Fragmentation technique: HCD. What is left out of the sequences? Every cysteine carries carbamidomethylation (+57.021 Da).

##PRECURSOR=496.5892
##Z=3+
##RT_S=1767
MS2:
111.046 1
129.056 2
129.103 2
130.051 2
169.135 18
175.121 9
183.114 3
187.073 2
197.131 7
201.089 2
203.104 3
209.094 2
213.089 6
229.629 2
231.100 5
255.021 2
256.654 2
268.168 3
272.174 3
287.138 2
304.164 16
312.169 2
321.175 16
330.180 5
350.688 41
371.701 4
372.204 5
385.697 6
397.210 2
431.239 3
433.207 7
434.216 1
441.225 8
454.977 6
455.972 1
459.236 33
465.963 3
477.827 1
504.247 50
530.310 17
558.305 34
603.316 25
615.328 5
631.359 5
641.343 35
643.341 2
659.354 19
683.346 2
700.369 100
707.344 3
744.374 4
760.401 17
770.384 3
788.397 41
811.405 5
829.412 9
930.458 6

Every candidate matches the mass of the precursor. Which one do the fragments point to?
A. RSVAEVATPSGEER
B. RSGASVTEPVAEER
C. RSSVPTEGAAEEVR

B; RSGASVTEPVAEER.

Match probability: 0.99
Ion assignments:
* 169.135 = internal-PV-CO
* 175.121 = y1
* 197.131 = internal-PV
* 201.089 = internal-AE
* 203.104 = internal-TE-CO
* 213.089 = internal-TE-H2O
* 231.100 = internal-TE
* 268.168 = internal-PVA
* 287.138 = y2-NH3
* 304.164 = y2
* 321.175 = b7-H2O++
* 330.180 = b7++
* 350.688 = y6++
* 372.204 = b4
* 385.697 = b8-H2O++
* 397.210 = internal-EPVA
* 431.239 = a5
* 433.207 = y3
* 441.225 = b5-H2O
* 459.236 = b5
* 504.247 = y4
* 530.310 = a6
* 558.305 = b6
* 603.316 = y5
* 631.359 = a7
* 641.343 = b7-H2O
* 659.354 = b7
* 683.346 = y6-NH3
* 700.369 = y6
* 760.401 = a8
* 770.384 = b8-H2O
* 788.397 = b8
* 811.405 = y7-H2O
* 829.412 = y7
* 930.458 = y8